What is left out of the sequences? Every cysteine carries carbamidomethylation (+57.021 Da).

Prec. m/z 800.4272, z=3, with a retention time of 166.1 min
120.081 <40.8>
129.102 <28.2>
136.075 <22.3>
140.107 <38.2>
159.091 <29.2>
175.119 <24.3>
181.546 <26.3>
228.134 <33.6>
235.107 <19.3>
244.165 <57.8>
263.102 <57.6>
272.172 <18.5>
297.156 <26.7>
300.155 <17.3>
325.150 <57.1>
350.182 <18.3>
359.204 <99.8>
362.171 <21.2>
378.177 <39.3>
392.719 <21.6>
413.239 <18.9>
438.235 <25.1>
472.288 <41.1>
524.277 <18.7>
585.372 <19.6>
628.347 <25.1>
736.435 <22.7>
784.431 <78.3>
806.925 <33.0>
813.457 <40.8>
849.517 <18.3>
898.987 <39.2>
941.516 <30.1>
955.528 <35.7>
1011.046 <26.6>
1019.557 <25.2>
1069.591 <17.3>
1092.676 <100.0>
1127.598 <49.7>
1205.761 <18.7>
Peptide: FDVQLK[Propionyl]DLEKWQNNLLPSR
Certainty: 90%
Modifications: propionylation on K6; Molecular formula: C109H171N29O32; Monoisotopic mass: 2398.2645 Da; Explained intensity: 53%; Backbone bonds with an ion: 13 of 18; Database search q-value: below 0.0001; Protein match: Small ribosomal subunit protein uS8 (RPS15A, P62244); Organism: Homo sapiens; Observed mass: 2398.260 Da; Order not shown by the fragments: F1-D2, D7-E9, P17-S18
Matched peaks: y3 at 359.20, b2 at 263.10, y9 at 1127.60, y4 at 472.29, y7 at 813.46, immonium F at 120.08, y14^2 at 898.99, y15^2 at 955.53, y4-NH3^2 at 228.13, y13^2 at 806.93, y8 at 941.52, immonium W at 159.09, y16-NH3^2 at 1011.05, y16^2 at 1019.56, y10^2 at 628.35, y1 at 175.12, b3 at 362.17, y5 at 585.37, a2 at 235.11, int(LK[Propionyl]D) at 413.24, int(K[Propionyl]D) at 300.16

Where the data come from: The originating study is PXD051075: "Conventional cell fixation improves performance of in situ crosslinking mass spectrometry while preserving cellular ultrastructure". The study's record names Escherichia coli and Homo sapiens. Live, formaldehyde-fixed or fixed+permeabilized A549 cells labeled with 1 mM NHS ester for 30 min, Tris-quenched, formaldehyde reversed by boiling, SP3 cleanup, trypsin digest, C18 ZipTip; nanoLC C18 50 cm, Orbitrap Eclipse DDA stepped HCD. Conditions of this sample: strain: A549; material: cells; treatment: 4% formaldehyde fixation; dose: 1 mM labeling reagent; time: 30 min labeling; medium: Ham's F-12K with 10% FBS. Protein cleavage by trypsin. MS/MS on Orbitrap Eclipse, fragmentation by HCD.